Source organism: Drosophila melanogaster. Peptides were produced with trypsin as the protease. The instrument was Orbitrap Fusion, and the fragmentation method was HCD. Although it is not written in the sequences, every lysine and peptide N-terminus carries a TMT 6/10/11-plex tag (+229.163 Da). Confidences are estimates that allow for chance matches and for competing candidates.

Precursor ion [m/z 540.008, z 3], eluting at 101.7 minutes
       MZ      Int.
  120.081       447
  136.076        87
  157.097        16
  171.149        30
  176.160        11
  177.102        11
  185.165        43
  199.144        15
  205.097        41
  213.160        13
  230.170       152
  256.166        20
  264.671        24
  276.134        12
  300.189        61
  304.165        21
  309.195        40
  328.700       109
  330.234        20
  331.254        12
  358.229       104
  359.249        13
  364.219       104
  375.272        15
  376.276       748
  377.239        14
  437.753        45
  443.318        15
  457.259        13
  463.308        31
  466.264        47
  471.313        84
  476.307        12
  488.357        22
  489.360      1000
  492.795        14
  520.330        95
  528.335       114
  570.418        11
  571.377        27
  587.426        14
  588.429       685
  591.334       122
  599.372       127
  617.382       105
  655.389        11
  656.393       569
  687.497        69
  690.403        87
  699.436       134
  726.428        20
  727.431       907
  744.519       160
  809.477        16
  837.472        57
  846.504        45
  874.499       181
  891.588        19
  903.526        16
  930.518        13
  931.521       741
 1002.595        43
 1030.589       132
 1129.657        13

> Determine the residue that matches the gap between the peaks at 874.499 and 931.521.
The spacing comes out at 57.022. That corresponds to glycine (G), residue mass 57.021.

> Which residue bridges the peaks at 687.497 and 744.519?
The step is 57.022; glycine (G) has residue mass 57.021 and matches it.

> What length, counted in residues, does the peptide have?
The peptide has 12 residues.

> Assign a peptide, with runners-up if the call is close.
QLGAGAFGVVLK (99%)

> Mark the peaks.
120.081 imm F; 157.097 internal GV; 171.149 internal VV-CO; 177.102 internal FG-CO; 185.165 internal VL-CO; 199.144 internal VV; 205.097 internal FG; 213.160 internal VL; 230.170 tag ion; 256.166 internal GVV; 276.134 internal GAF; 304.165 internal FGV; 330.234 a1; 358.229 b1; 359.249 y1-NH3; 376.276 y1; 443.318 a2; 471.313 b2; 489.360 y2; 528.335 b3; 570.418 y3-H2O; 571.377 a4; 588.429 y3; 599.372 b4; 656.393 b5; 687.497 y4; 699.436 a6; 727.431 b6; 744.519 y5; 846.504 a7; 874.499 b7; 891.588 y6; 903.526 a8; 931.521 b8; 1002.595 a9; 1030.589 b9; 1129.657 b10